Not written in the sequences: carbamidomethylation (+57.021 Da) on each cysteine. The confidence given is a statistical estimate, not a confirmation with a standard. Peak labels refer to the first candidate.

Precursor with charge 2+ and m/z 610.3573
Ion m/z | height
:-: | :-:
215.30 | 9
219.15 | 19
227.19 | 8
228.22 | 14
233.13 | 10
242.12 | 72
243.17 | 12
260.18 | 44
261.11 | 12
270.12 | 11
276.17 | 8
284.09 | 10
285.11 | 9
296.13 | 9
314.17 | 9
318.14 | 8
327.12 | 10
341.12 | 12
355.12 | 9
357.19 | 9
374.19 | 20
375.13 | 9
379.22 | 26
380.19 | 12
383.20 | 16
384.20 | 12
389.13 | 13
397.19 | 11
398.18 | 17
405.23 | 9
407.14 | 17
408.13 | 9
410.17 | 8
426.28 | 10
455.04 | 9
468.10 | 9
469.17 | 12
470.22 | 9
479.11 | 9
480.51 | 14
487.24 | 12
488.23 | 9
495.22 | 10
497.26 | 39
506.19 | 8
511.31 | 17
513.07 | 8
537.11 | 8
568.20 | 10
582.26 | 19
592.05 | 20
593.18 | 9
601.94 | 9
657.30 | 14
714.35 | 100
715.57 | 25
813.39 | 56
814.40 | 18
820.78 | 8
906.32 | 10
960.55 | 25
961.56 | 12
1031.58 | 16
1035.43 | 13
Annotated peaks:
- y2-H2O+ or b3-H2O+, 242.12
- y2+, 260.18
- y3-NH3+, 357.19
- y3+, 374.19
- a4+, 379.22
- b4-H2O+, 389.13
- b4+, 407.14
- y4+, 487.24
- b5+, 506.19
- y6+, 657.30
- y7+, 714.35
- y8+, 813.39
- y8+ M+1, 814.40
- y9+, 960.55
- y9+ M+1, 961.56
- y10+, 1031.58
Top candidate: TSAFVGGLLNIK 0.99
Modified residues: none
Monoisotopic mass: 1218.6972 Da
Mass error: +2.3 ppm
Explained intensity: 45%
Bonds covered: 8 of 11
Protein match: DegV domain-containing protein YitS (yitS, P70945)
Species: Bacillus subtilis
Observed mass: 1218.700 Da

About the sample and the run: Origin (species): Bacillus subtilis subsp. subtilis NCIB 3610 = ATCC 6051 = DSM 10. Sample details: strain: NCIB 3610; material: pellicle biofilm cells; time: 28 h. The digestion used trypsin. Fragmentation type: HCD. Low-resolution MS/MS; allow 0.5 m/z on fragment masses.